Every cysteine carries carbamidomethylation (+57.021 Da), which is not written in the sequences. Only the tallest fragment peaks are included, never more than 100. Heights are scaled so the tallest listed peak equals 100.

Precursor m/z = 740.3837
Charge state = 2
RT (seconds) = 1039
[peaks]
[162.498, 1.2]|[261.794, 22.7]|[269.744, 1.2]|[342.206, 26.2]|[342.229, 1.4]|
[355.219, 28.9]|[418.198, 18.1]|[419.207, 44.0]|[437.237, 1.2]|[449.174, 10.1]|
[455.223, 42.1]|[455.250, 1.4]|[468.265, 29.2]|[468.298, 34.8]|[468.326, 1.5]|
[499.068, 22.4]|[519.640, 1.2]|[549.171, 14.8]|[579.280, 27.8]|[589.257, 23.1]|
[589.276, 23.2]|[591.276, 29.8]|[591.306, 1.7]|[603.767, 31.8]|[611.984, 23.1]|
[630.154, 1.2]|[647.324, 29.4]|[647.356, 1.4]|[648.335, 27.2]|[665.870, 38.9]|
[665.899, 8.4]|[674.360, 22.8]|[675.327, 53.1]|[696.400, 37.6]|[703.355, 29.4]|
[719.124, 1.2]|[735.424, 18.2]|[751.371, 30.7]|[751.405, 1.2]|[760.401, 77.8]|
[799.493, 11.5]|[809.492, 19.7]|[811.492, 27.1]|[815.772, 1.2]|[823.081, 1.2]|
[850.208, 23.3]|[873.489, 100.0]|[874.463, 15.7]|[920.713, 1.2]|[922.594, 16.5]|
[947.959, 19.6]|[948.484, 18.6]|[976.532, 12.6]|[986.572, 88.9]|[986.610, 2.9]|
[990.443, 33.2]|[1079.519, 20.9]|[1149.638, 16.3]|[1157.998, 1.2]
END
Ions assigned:
419.207: y3 +PM(ox)R
647.324: y5 +DI
760.401: y6 +L
873.489: y7 +I
986.572: y8 +L
1149.638: y9 +Y
948.484: b8
809.492: y7-CH4SO
589.257: b5-H2O
342.206: ILD internal
Best hit: ENSYLILDIPM(ox)R [0.99]
PTMs: oxidation on M11
Calculated mass: 1478.7439 Da
Cleavages seen: 7 of 11
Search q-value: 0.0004
Observed mass: 1478.753 Da
Residues the ladder does not order: E1-S3, P10-R12

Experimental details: Conditions of this sample: organism: Vibrio parahaemolyticus; strain: RIMD2210633. The proteins underwent trypsin digestion.